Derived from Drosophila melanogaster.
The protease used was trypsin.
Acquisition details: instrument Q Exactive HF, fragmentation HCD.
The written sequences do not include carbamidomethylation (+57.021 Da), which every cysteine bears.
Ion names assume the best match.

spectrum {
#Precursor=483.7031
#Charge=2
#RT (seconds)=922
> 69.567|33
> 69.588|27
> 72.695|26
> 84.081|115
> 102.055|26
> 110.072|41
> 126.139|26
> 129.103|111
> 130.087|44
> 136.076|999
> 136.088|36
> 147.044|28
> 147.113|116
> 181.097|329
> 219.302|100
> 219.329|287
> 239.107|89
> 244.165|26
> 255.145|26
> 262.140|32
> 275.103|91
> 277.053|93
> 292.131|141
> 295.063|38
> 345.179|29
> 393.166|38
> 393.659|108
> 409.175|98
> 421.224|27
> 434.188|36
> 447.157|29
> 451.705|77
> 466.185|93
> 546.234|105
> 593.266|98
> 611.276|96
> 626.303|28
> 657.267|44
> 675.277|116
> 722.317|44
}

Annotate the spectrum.
84.08 -> Imm-K-NH3; 102.06 -> Imm-E; 110.07 -> Imm-H; 129.10 -> y1-H2O; 130.09 -> y1-NH3; 136.08 -> Imm-Y; 147.11 -> y1; 262.14 -> y2; 275.10 -> b2-NH3; 292.13 -> b2; 345.18 -> y3-CH4SO; 393.17 -> y6-H2O++; 393.66 -> y6-NH3++; 409.18 -> y3; 451.71 -> p-CH4SO++; 546.23 -> y4; 611.28 -> y5-CH4SO; 657.27 -> y5-H2O; 675.28 -> y5

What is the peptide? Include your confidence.
YQEHM(+15.99)DK (almost certain)

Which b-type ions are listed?
b2.

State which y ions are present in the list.
y1, y2, y3, y4 and y5.